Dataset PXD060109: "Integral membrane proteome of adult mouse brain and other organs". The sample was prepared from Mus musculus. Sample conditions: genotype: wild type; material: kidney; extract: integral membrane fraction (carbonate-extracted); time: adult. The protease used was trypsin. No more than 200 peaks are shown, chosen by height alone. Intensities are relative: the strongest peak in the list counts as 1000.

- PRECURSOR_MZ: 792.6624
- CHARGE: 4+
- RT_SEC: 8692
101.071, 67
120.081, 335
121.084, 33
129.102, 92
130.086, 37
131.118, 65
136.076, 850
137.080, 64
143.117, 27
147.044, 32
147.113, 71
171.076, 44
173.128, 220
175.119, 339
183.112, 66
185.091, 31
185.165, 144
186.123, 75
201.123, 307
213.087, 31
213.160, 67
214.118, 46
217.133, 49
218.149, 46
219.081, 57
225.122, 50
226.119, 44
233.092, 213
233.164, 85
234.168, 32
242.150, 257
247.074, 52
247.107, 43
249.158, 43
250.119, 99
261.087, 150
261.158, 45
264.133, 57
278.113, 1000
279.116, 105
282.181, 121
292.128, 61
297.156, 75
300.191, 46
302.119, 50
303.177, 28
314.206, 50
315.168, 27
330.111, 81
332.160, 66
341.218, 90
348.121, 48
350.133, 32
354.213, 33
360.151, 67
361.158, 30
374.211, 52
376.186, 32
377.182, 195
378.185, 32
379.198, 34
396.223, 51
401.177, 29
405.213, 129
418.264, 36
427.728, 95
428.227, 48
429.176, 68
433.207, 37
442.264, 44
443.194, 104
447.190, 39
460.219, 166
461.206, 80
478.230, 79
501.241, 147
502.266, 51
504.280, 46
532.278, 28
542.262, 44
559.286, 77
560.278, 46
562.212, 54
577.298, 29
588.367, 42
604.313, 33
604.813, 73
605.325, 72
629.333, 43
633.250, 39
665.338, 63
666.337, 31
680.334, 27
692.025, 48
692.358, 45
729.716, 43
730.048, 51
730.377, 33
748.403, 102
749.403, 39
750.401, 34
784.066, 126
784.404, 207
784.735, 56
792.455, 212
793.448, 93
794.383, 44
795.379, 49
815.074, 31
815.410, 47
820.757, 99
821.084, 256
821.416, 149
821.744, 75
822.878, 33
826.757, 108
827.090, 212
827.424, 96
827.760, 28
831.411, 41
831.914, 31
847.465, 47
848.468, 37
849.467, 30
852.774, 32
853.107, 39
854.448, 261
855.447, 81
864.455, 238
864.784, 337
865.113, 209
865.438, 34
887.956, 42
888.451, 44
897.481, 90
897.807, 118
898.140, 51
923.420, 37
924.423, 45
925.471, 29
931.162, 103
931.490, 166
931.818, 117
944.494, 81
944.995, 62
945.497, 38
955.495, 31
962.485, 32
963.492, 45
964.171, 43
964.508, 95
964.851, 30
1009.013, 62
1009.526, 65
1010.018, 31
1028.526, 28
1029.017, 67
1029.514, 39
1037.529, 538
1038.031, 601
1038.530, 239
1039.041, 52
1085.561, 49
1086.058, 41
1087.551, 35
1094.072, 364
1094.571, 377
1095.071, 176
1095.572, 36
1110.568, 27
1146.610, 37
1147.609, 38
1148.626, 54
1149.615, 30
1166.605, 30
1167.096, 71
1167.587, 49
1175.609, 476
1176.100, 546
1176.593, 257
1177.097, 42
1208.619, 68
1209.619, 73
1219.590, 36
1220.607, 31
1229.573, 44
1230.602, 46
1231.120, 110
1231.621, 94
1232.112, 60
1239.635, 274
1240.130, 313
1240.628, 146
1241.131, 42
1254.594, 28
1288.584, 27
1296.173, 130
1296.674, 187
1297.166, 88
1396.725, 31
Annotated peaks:
y1	175.119
y4	501.241
y5	629.333
y5++	315.168
y6++	379.198
y7	854.448
y7++	427.728
y8	955.495
y10	1229.573
y13++	831.411
y14++	887.956
y15++	944.494
y16++	1009.013
y17++	1037.529
y17+++	692.025
y18++	1094.072
y18+++	729.716
y19++	1175.609
y19+++	784.066
y20++	1239.635
y20+++	826.757
y21++	1296.173
y21+++	864.455
y22+++	897.481
y23+++	931.162
y24+++	964.171
b2	278.113
b3	377.182
b4	478.230
b5	577.298
y17-H2O++	1028.526
y17-NH3++	1029.017
y18-NH3++	1085.561
y19-H2O++	1166.605
y19-NH3++	1167.096
y20-NH3++	1231.120
b2-NH3	261.087
b3-NH3	360.151
b4-H2O	460.219
b4-NH3	461.206
b5-H2O	559.286
b5-NH3	560.278
b8-H2O	963.492
a2	250.119
internal VT-CO	173.128
internal VT-H2O	183.112
internal VI-CO	185.165
internal NV-CO	186.123
internal VT	201.123
internal VI	213.160
internal NV	214.118
internal PQ	226.119
internal IQ	242.150
internal QY-CO	264.133
internal VTV-H2O	282.181
internal QY	292.128
internal VTV	300.191
internal TVI	314.206
internal VIQ	341.218
internal PQK	354.213
internal IQY	405.213
internal TVIQ	442.264
internal VIQY	504.280
internal PQKPND	680.334
Imm-Q	101.071
Imm-Y	136.076
Imm-Y iso1	137.080
b2 iso1	279.116
b3-NH3 iso1	361.158
b3 iso1	378.185
y7++ iso1	428.227
y17+++ iso1	692.358
y18+++ iso1	730.048
y18+++ iso2	730.377
y19+++ iso1	784.404
y19+++ iso2	784.735
y20+++ iso1	827.090
y20+++ iso2	827.424
y20+++ iso3	827.760
y13++ iso1	831.914
y7 iso1	855.447
y21+++ iso1	864.784
y21+++ iso2	865.113
y14++ iso1	888.451
y23+++ iso1	931.490
y23+++ iso2	931.818
y15++ iso1	944.995
y15++ iso2	945.497
y24+++ iso1	964.508
y24+++ iso2	964.851
y17-NH3++ iso1	1029.514
y17++ iso1	1038.031
y17++ iso2	1038.530
y18-NH3++ iso1	1086.058
y18++ iso1	1094.571
y18++ iso2	1095.071
y18++ iso3	1095.572
y20-NH3++ iso1	1231.621
y20-NH3++ iso2	1232.112
y20++ iso1	1240.130
y20++ iso2	1240.628
y20++ iso3	1241.131
y21++ iso1	1296.674
y21++ iso2	1297.166
Putative peptide: YNVTVIQYIGELLRYLC[Carbamidomethyl]NTPQKPNDR
Reliability: secure
Molecular formula: C141H223N39O42S; Bond coverage: 19 of 25; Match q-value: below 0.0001; Source protein: Long-chain fatty acid transport protein 2 (Slc27a2, O35488); Protein positions: 304-329; Residues the ladder does not order: Y1-N2, R14-L16, C17-N18, P23-D25